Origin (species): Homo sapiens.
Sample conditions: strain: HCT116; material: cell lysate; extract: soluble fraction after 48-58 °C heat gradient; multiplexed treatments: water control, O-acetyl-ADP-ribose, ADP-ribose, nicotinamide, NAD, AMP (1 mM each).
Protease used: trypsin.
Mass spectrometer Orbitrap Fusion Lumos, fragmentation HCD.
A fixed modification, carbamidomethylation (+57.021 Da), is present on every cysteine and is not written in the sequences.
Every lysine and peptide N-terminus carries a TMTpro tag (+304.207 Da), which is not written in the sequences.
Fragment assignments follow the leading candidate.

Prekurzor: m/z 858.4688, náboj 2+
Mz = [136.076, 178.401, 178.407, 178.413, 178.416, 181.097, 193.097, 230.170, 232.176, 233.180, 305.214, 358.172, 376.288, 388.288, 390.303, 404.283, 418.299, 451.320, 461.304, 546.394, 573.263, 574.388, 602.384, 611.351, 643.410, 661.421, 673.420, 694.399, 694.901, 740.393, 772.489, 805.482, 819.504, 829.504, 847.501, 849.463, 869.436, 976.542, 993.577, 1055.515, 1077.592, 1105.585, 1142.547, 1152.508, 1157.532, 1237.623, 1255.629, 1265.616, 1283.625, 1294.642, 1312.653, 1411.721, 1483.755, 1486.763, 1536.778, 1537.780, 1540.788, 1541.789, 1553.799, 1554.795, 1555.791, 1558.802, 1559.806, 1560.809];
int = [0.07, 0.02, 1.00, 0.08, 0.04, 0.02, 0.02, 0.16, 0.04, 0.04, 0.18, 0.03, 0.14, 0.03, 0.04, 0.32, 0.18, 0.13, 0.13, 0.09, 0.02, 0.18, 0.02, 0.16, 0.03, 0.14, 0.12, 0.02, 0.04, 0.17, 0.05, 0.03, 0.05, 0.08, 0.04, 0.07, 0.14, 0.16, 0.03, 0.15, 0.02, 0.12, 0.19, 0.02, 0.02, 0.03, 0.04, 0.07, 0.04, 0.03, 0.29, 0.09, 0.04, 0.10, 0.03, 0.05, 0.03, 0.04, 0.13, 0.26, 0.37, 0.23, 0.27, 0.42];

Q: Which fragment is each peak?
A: {"cleaved tag": 305.214, "a1": 376.288, "b1": 404.283, "y1": 451.320, "b2": 461.304, "a3": 546.394, "b3": 574.388, "y2": 611.351, "b4-H2O": 643.410, "b4": 661.421, "y3": 740.393, "a5": 819.504, "b5": 847.501, "precursor-H2O++": 849.463, "y4": 869.436, "b6": 976.542, "y5": 1055.515, "a7": 1077.592, "b7": 1105.585, "y6": 1142.547, "y7-H2O": 1237.623, "y7": 1255.629, "b8": 1265.616, "y8-H2O": 1294.642, "y8": 1312.653}

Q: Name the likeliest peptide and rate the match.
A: VGLSWEECK
ID confidence: almost certain, 99%
Not ruled out: none

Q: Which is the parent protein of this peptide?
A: Fatty acid synthase (FASN, P49327), residues 623 to 631.

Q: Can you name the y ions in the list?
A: y1, y2, y3, y4, y5, y6, y7 and y8.

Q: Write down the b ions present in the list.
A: b1, b2, b3, b4, b5, b6, b7 and b8.

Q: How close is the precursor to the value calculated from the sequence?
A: theoretical_mz=858.4677; error=+1.2 ppm.